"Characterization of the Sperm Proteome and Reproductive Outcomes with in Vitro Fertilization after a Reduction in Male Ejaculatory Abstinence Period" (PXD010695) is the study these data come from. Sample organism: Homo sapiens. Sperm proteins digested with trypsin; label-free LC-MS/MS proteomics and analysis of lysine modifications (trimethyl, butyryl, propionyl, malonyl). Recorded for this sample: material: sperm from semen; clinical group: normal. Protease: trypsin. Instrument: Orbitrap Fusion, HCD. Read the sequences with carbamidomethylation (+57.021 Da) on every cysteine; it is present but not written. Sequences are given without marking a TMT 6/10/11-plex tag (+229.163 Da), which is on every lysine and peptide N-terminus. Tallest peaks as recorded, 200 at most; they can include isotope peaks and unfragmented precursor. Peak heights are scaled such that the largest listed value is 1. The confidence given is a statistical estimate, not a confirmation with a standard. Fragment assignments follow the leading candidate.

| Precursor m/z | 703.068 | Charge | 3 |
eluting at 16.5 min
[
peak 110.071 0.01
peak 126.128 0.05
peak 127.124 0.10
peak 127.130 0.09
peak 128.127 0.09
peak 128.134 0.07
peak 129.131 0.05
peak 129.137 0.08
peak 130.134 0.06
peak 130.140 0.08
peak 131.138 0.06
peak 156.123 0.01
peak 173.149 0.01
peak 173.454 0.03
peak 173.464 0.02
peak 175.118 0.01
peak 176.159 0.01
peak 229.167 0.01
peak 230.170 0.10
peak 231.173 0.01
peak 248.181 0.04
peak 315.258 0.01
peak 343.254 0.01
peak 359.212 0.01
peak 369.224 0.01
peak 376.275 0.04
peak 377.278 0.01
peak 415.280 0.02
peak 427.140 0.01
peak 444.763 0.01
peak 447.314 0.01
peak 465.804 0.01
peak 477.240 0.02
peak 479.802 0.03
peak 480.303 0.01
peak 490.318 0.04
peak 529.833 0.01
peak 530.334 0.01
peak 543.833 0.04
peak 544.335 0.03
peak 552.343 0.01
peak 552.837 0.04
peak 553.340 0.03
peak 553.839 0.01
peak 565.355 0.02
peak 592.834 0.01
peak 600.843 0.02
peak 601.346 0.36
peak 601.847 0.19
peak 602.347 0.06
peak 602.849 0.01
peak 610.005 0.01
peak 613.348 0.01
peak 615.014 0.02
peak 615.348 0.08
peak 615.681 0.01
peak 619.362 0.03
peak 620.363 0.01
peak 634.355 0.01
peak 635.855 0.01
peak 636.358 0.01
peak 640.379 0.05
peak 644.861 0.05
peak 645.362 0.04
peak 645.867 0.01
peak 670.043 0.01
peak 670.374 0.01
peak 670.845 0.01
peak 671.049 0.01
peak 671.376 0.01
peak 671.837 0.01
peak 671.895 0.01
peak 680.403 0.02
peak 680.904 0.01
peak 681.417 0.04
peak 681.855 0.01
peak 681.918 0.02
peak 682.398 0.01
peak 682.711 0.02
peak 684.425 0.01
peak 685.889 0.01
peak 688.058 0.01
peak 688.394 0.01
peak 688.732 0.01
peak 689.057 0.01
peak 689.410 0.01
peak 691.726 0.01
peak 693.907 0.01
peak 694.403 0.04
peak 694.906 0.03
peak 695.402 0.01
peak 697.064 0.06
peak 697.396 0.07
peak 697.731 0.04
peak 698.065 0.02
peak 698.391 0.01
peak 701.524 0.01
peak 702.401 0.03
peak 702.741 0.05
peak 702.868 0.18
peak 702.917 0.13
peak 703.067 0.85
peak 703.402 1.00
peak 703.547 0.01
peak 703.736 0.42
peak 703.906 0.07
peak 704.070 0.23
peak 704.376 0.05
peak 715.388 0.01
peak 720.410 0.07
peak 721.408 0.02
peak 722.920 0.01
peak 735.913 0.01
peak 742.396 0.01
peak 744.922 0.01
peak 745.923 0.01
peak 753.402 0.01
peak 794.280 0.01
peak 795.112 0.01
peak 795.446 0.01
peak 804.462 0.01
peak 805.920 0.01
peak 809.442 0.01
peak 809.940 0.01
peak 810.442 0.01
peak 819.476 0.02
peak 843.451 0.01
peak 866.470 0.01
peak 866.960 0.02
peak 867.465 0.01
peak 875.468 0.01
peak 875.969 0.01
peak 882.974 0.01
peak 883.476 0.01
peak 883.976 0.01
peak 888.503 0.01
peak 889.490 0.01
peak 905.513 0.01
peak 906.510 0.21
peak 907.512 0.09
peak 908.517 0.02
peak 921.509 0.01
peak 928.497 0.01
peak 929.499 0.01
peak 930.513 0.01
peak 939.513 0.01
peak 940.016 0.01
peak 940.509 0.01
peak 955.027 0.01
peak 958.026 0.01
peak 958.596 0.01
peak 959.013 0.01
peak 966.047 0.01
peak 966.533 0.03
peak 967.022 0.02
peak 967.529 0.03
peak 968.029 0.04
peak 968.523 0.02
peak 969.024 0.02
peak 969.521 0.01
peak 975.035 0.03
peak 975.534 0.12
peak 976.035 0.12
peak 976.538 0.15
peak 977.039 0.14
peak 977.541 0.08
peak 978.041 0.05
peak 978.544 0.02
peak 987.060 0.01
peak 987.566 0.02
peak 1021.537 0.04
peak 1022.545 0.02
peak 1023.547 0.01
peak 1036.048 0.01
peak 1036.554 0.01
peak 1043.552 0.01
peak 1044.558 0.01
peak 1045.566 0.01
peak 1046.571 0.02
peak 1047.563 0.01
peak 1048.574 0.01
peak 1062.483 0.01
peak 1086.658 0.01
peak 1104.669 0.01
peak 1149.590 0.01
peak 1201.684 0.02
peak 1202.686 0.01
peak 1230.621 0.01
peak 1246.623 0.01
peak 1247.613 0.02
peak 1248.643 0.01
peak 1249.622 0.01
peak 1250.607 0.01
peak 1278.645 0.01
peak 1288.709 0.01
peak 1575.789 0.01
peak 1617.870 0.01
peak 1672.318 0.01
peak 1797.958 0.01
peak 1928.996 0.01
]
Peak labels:
- 703.402: p(3+) 13C
- 703.067: p(3+)
- 703.736: p(3+) 13C2
- 601.346: b6(2+)
- 704.070: p(3+) 13C3
- 906.510: y6
- 601.847: b6(2+) 13C
- 230.170: cleaved tag
- 127.124: tag reporter
- 907.512: y6 13C
- 128.127: tag reporter
- 127.130: tag reporter
- 129.137: tag reporter
- 130.140: tag reporter
- 697.396: p-H2O(3+) 13C
- 128.134: tag reporter
- 720.410: y4
- 130.134: tag reporter
- 697.064: p-H2O(3+)
- 602.347: b6(2+) 13C2
- 131.138: tag reporter
- 129.131: tag reporter
- 126.128: tag reporter
- 644.861: b7(2+)
- 697.731: p-H2O(3+) 13C2
- 376.275: y1
- 694.403: b8(2+)
- 1021.537: y7
- 543.833: b5(2+)
- 490.318: y2
- 645.362: b7(2+) 13C
- 479.802: b4(2+)
- 619.362: y3
- 694.906: b8(2+) 13C
- 702.401: y4-H2O
- 544.335: b5(2+) 13C
- 908.517: y6 13C2
- 819.476: y5
- 1022.545: y7 13C
- 698.065: p-H2O(3+) 13C3
- 721.408: y4 13C
- 415.280: b3(2+)
- 1201.684: b6
- 602.849: b6(2+) 13C3
- 1149.590: y8
- 882.974: y11(2+)
- 883.476: y11(2+) 13C
- 695.402: b8(2+) 13C2
- 343.254: b1
- 1086.658: b5
- 809.442: b10(2+)
- 645.867: b7(2+) 13C2
- 1278.645: y9
- 636.358: b7-H2O(2+) 13C
- 635.855: b7-H2O(2+)
- 1288.709: b7
- 958.596: b4
- 480.303: b4(2+) 13C
- 620.363: y3 13C
- 735.913: b9-H2O(2+)
- 231.173: cleaved tag 13C
- 810.442: b10(2+) 13C2
- 377.278: y1 13C
- 809.940: b10(2+) 13C
- 315.258: a1
- 889.490: y6-NH3
- 744.922: b9(2+)
- 1023.547: y7 13C2
- 883.976: y11(2+) 13C2
- 592.834: b6-NH3(2+)
- 685.889: b8-NH3(2+)
- 1617.870: b10
- 1202.686: b6 13C
- 866.470: b11(2+)
- 888.503: y6-H2O
Leading candidate: LKEEQN(+0.98)SVTENK
Estimated probability: 0.99
PTMs: deamidation on N6 | Elemental formula: C82[13C]12H158N19[15N]3O31 | Calculated monoisotopic mass: 2106.1777 Da | Intensity explained: 68% | Bond coverage: 10 of 11 | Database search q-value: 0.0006 | Protein: Uncharacterized protein C19orf18 (C19orf18, Q8NEA5) | Position in protein: 191-202